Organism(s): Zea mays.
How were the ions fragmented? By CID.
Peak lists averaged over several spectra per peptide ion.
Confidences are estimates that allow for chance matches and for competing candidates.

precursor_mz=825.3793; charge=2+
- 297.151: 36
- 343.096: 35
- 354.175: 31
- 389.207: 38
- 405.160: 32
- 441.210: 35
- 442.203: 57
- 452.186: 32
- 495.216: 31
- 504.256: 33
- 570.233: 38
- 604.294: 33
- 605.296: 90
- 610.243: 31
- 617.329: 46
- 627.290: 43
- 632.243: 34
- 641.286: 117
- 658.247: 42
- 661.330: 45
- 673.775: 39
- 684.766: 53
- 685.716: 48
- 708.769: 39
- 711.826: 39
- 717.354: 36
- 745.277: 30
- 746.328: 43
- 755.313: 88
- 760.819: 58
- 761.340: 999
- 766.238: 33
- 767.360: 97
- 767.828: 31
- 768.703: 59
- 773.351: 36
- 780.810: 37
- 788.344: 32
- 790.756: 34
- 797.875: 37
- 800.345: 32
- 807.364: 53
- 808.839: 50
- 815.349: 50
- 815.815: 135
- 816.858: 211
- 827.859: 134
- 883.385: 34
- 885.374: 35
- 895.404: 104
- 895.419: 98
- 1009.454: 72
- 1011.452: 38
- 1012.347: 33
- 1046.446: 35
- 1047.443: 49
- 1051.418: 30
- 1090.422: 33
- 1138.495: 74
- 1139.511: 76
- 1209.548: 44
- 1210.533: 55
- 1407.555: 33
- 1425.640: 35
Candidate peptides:
  GAPAGSAENQYTNDVR 0.99
Modifications: none
Formula: C67H104N22O27
Calculated monoisotopic mass: 1648.7441 Da
Peak labels:
m/z 297.151: b4
m/z 354.175: b5
m/z 389.207: y3
m/z 441.210: b6
m/z 604.294: y5
m/z 641.286: b8
m/z 755.313: b9
m/z 761.340: y14^2
m/z 767.360: y6
m/z 788.344: y15-NH3^2
m/z 816.858: precursor-NH3^2
m/z 883.385: b10
m/z 895.419: y7
m/z 1009.454: y8
m/z 1046.446: b11
m/z 1138.495: y9
m/z 1139.511: y9 13C
m/z 1209.548: y10
m/z 1210.533: y10 13C
m/z 1407.555: y13-NH3